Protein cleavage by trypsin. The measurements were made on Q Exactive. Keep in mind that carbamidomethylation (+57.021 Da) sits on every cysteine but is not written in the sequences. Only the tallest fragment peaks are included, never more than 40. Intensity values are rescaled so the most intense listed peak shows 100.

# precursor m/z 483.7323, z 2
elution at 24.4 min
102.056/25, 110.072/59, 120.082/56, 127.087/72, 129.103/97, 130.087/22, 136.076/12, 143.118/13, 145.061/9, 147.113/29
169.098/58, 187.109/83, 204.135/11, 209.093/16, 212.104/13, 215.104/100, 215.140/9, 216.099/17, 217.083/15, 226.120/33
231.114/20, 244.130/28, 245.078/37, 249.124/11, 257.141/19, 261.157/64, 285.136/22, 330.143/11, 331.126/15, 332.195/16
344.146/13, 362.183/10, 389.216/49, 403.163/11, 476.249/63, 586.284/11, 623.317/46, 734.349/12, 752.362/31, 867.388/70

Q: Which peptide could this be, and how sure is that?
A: VDEFSGANK
Probability correct: 0.99
Lower-ranked matches: nothing close

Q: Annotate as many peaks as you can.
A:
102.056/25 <immonium E>, 110.072/59 <unknown>, 120.082/56 <immonium F>, 127.087/72 <unknown>, 129.103/97 <y1-H2O>, 130.087/22 <y1-NH3>, 136.076/12 <unknown>, 143.118/13 <unknown>, 145.061/9 <SG internal>, 147.113/29 <y1>
169.098/58 <unknown>, 187.109/83 <a2>, 204.135/11 <unknown>, 209.093/16 <unknown>, 212.104/13 <unknown>, 215.104/100 <b2>, 215.140/9 <unknown>, 216.099/17 <SGA internal>, 217.083/15 <DE-CO internal>, 226.120/33 <unknown>
231.114/20 <unknown>, 244.130/28 <y2-NH3>, 245.078/37 <DE internal>, 249.124/11 <unknown>, 257.141/19 <unknown>, 261.157/64 <y2>, 285.136/22 <unknown>, 330.143/11 <SGAN internal>, 331.126/15 <unknown>, 332.195/16 <y3>
344.146/13 <b3>, 362.183/10 <unknown>, 389.216/49 <y4>, 403.163/11 <unknown>, 476.249/63 <y5>, 586.284/11 <unknown>, 623.317/46 <y6>, 734.349/12 <y7-H2O>, 752.362/31 <y7>, 867.388/70 <y8>

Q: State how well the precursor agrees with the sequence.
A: Error in ppm: +4.8 (calculated m/z 483.7300).